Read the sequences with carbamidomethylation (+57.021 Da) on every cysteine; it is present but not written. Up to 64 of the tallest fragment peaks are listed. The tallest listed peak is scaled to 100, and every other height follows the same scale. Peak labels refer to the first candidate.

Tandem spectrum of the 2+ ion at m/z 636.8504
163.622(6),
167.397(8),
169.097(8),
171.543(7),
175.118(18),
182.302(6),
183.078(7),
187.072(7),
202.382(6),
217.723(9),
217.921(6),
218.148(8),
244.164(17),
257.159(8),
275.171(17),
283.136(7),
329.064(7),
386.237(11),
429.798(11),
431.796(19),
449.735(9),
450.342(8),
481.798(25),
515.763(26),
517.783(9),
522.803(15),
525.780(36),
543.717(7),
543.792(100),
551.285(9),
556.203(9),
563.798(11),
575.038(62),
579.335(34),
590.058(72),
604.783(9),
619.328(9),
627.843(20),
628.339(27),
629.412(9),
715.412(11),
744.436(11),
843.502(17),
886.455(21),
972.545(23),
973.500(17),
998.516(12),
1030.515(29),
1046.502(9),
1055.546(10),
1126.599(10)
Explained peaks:
* 218.148 = y2 +AK
* 275.171 = y3 +G
* 629.412 = y6 +RVV
* 744.436 = y7 +D
* 843.502 = y8 +V
* 972.545 = y9 +E
* 579.335 = y11 2+ +GK
* 998.516 = b9
* 1055.546 = b10 +G
* 563.798 = b11 2+ +A
* 257.159 = y3-H2O
* 283.136 = b3-H2O
* 627.843 = p-H2O 2+
* 628.339 = p-NH3 2+
Candidate sequences:
1) DGKEVDRVVGAK (prob. 99%)
Precursor error: +2.3 ppm
Explained intensity: 25%
Backbone bonds with an ion: 8 of 11
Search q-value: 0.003
Order not fixed by the main ion series: G2-K3, R7-V9

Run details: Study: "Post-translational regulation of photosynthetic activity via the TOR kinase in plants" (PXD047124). The biological material was derived from Nicotiana benthamiana. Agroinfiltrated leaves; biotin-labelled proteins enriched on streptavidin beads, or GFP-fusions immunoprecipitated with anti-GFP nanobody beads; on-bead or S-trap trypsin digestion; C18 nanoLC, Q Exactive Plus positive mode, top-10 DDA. Experimental condition: material: leaf; treatment: AZD-8055 (TOR inhibitor); dose: 10 µM. Peptides were produced with trypsin as the protease. Precursor fragmentation: HCD.